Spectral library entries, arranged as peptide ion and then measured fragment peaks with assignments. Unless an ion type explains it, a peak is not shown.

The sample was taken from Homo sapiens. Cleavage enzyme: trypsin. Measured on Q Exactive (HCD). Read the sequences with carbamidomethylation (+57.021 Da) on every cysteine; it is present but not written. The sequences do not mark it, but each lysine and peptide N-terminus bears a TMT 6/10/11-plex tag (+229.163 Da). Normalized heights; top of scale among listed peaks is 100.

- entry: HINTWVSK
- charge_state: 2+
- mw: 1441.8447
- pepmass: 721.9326
pic 110.072 / 7 = H immonium; pic 159.092 / 4 = W immonium; pic 230.171 / 100 = whole tag; pic 339.235 / 13 = a1; pic 367.230 / 38 = b1; pic 376.276 / 16 = y1; pic 402.177 / 1 = internal NTW; pic 452.320 / 3 = a2; pic 463.309 / 21 = y2; pic 480.315 / 13 = b2
pic 562.377 / 13 = y3; pic 594.358 / 11 = b3; pic 667.409 / 3 = a4; pic 677.390 / 3 = b4-H2O; pic 695.403 / 9 = b4; pic 712.920 / 1 = prec-H2O 2+; pic 713.420 / 3 = prec-NH3 2+; pic 748.458 / 12 = y4; pic 849.507 / 6 = y5; pic 853.489 / 4 = a5
pic 863.472 / 1 = b5-H2O; pic 881.482 / 7 = b5; pic 946.515 / 3 = y6-NH3; pic 952.552 / 1 = a6; pic 963.548 / 14 = y6; pic 980.548 / 6 = b6; pic 1059.603 / 2 = y7-NH3; pic 1076.632 / 11 = y7
$$$$
Assignment confidence: 99%

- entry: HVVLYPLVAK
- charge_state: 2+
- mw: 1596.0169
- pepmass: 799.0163
pic 110.072 / 39 = H immonium; pic 230.170 / 100 = whole tag; pic 310.214 / 2 = internal PLV; pic 339.235 / 9 = a1; pic 367.230 / 36 = b1; pic 376.276 / 23 = y1; pic 421.258 / 5 = b5 2+; pic 438.302 / 8 = a2; pic 447.314 / 25 = y2; pic 466.298 / 32 = b2
pic 537.374 / 2 = a3; pic 546.384 / 11 = y3; pic 565.367 / 28 = b3; pic 678.450 / 24 = b4; pic 756.519 / 40 = y5; pic 813.521 / 5 = a5; pic 841.516 / 16 = b5; pic 919.587 / 13 = y6; pic 1032.666 / 7 = y7; pic 1131.733 / 8 = y8
pic 1230.800 / 4 = y9
$$$$
Assignment confidence: 99%

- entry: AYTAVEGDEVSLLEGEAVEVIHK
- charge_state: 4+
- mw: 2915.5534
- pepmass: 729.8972
pic 102.055 / 33 = E immonium; pic 110.072 / 12 = H immonium; pic 143.118 / 4 = internal AV-CO; pic 169.061 / 6 = internal EG-H2O; pic 171.113 / 5 = internal AV; pic 173.056 / 10 = internal GD; pic 173.129 / 12 = internal SL-CO; pic 183.113 / 6 = internal SL-H2O; pic 187.072 / 10 = internal EG; pic 187.108 / 4 = internal VS
pic 199.180 / 4 = internal LL-CO; pic 201.088 / 6 = internal EA; pic 201.124 / 20 = internal SL; pic 215.139 / 5 = internal LE-CO; pic 227.176 / 4 = internal LL; pic 229.119 / 15 = internal VE; pic 230.171 / 24 = whole tag; pic 243.134 / 9 = internal LE; pic 245.077 / 19 = internal DE; pic 257.172 / 11 = y2 2+
pic 258.109 / 15 = internal GEA; pic 284.088 / 19 = internal EGD-H2O; pic 298.104 / 7 = internal EGE-H2O; pic 300.156 / 11 = internal AVE; pic 301.208 / 8 = b1; pic 302.099 / 24 = internal EGD; pic 314.210 / 7 = internal SLL; pic 316.116 / 7 = internal EGE; pic 328.189 / 3 = internal VEV; pic 357.177 / 5 = internal AVEG
pic 376.276 / 66 = y1; pic 387.151 / 7 = internal EGEA; pic 401.166 / 5 = internal VEGD; pic 427.769 / 6 = y5 2+; pic 429.198 / 4 = internal LEGE; pic 431.139 / 7 = internal EGDE; pic 464.272 / 12 = b2; pic 477.305 / 5 = y6 2+; pic 512.821 / 6 = y7 2+; pic 513.336 / 96 = y2
pic 547.310 / 7 = b3-H2O; pic 565.320 / 25 = b3; pic 605.854 / 17 = y9 2+; pic 608.358 / 7 = a4; pic 618.345 / 8 = b4-H2O; pic 626.420 / 55 = y3; pic 636.356 / 100 = b4; pic 661.371 / 4 = y10-H2O 2+; pic 670.375 / 16 = y10 2+; pic 707.429 / 7 = a5
pic 725.488 / 28 = y4; pic 726.918 / 12 = y11 2+; pic 735.425 / 99 = b5; pic 783.463 / 4 = y12 2+; pic 826.977 / 7 = y13 2+; pic 827.482 / 7 = y13 2+ isotope; pic 854.532 / 40 = y5; pic 864.468 / 41 = b6; pic 921.490 / 13 = b7; pic 953.603 / 17 = y6
pic 1024.640 / 13 = y7; pic 1036.517 / 34 = b8; pic 1137.564 / 4 = a9; pic 1165.561 / 29 = b9; pic 1210.705 / 12 = y9; pic 1264.628 / 4 = b10; pic 1333.648 / 12 = b11-H2O; pic 1339.749 / 7 = y10
$$$$
Assignment confidence: 99%